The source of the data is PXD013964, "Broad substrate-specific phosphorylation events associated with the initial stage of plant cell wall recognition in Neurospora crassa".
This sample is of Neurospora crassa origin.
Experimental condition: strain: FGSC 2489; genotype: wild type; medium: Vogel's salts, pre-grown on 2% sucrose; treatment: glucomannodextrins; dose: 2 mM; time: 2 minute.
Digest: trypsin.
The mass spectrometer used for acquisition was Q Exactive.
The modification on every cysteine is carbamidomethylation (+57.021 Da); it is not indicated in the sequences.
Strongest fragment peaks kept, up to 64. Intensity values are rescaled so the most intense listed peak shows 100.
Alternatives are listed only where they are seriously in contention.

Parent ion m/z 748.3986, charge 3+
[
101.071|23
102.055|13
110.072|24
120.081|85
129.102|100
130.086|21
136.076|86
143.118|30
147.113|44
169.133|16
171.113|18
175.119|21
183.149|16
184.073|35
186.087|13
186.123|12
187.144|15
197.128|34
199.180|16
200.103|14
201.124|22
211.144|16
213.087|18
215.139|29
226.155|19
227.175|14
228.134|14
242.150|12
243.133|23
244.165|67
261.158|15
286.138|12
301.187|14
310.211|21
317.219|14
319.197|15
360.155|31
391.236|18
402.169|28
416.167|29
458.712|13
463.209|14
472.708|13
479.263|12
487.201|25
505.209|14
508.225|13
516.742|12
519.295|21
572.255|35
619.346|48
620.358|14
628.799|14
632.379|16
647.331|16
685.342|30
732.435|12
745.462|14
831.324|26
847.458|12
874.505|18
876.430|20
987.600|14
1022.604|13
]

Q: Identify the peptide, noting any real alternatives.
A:
1. YGKDDDHIAQIIELLGAFPK (confident, 99%)

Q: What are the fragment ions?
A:
imm(Q): 101.071
imm(E): 102.055
imm(H): 110.072
imm(F): 120.081
y1-H2O+: 129.102
y1-NH3+: 130.086
imm(Y): 136.076
y1+: 147.113
y2-H2O+: 226.155
internal LGA: 242.150
y2+: 244.165
y3+: 391.236
b7++: 416.167
b8++: 472.708
b9++: 508.225
y5+: 519.295
b10++: 572.255
b11++: 628.799
y6+: 632.379
b12++: 685.342
y7+: 745.462
b7+: 831.324
y8+: 874.505
y9+: 987.600

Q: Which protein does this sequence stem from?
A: non-specific serine/threonine protein kinase (NCU09202, V5IR68), residues 451 to 470.